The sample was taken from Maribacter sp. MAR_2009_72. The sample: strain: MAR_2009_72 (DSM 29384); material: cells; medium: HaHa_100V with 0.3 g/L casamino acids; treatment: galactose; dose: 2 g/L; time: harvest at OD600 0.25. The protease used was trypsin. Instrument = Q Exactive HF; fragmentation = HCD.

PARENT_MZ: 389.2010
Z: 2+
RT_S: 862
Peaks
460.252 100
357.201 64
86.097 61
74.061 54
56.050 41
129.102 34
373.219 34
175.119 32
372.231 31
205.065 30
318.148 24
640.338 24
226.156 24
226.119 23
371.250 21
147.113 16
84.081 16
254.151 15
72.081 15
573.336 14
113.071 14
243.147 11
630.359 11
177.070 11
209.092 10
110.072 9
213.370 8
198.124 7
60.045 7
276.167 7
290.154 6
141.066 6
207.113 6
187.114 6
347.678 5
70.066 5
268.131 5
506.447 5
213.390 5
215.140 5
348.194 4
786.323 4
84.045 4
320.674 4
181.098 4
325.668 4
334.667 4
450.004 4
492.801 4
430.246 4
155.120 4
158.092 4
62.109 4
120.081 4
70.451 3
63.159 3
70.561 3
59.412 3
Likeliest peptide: M[+15.9949]GISPTR
Reliability: very high
Modifications: oxidation on M1
Formula: C31H56N10O11S
Precursor error: +3.0 ppm
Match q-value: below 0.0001
Precursor neutral mass: 776.387 Da
Order taken from the database: none
Peak identities: immonium S (60.045); immonium P (70.066); immonium T (74.061); immonium L/I (86.097); b2-CH4SO (141.066); y1-NH3 (158.092); y1 (175.119); a2 (177.070); b2 (205.065); b3-CH4SO (254.151); y2 (276.167); a3 (290.154); b3 (318.148); prec-CH4SO++ (357.201); y3 (373.219); y4 (460.252); y5 (573.336); y6 (630.359)